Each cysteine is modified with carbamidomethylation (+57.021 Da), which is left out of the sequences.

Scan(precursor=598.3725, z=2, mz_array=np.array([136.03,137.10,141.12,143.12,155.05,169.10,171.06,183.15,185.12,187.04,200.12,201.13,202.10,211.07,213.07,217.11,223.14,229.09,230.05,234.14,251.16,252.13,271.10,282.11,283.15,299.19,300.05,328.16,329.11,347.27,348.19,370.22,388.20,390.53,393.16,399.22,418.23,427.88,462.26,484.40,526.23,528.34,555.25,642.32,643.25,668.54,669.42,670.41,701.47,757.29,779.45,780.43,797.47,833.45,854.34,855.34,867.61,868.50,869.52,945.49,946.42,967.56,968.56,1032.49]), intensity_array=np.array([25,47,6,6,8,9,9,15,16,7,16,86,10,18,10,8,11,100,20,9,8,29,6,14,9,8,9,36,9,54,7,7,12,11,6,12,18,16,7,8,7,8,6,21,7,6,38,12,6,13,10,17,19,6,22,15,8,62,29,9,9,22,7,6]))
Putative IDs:
1) DLVAQAPLK[Label:13C(6)15N(2)]PK[Label:13C(6)15N(2)]: 0.99
Formula: C42[13C]12H94N10[15N]4O15
Calculated monoisotopic mass: 1194.7307 Da
From protein: Metastasis-associated protein MTA2 (MTA2, O94776)
Location: 523-533
Order taken from the database: D1-L2, A6-L8
Fragment matches: 155.05 y1, 252.13 y2, 388.20 y3, 669.42 y6, 797.47 y7, 868.50 y8, 967.56 y9, 229.09 b2, 328.16 b3, 399.22 b4, 137.10 y1-H2O, 234.14 y2-H2O, 370.22 y3-H2O, 211.07 b2-H2O, 201.13 a2, 484.40 y9 2+ or y4-NH3, 780.43 y7-NH3 or a8, 670.41 y6 isotope, 869.52 y8 isotope, 968.56 y9 isotope

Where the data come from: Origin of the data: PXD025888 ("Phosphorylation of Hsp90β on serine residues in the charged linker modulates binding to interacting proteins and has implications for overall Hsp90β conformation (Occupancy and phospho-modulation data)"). Species of origin: Homo sapiens. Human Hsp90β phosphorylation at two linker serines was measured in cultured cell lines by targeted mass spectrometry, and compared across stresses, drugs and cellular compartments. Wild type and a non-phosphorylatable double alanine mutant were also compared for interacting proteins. The mass spectrometer used for acquisition was Orbitrap Fusion. MS2 resolution: low (0.5 m/z tolerance).